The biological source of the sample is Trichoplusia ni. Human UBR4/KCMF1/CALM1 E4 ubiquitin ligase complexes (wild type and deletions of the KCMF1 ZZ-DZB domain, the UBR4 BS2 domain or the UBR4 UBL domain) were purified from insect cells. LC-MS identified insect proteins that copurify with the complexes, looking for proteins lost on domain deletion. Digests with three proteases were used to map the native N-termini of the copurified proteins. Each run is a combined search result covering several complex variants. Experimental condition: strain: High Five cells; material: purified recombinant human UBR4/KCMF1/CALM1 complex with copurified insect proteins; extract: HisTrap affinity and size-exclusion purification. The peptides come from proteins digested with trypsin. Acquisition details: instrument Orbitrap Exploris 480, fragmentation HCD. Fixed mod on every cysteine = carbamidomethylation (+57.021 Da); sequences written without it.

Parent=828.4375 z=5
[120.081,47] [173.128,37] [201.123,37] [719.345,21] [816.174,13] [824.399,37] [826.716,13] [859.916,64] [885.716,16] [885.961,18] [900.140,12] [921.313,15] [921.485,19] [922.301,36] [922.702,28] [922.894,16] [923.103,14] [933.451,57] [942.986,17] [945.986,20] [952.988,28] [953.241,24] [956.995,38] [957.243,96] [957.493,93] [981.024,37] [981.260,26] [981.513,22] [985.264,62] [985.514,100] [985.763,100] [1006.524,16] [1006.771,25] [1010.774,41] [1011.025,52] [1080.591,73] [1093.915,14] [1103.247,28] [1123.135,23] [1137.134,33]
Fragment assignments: y6 at 719.345, y14^2 at 824.399, y15^2 +A at 859.916, y16^2 +F at 933.451, b2 +VT at 201.123, b20^2 at 1080.591, b21^2 +I at 1137.134, a2 at 173.128, immonium F at 120.081
Potential peptides:
1. VTLGTQPTVLRSFRSLSTTNIFACSDRPTVIFSSNHK 60%
2. none of these 40%
Precursor neutral mass: 4137.151 Da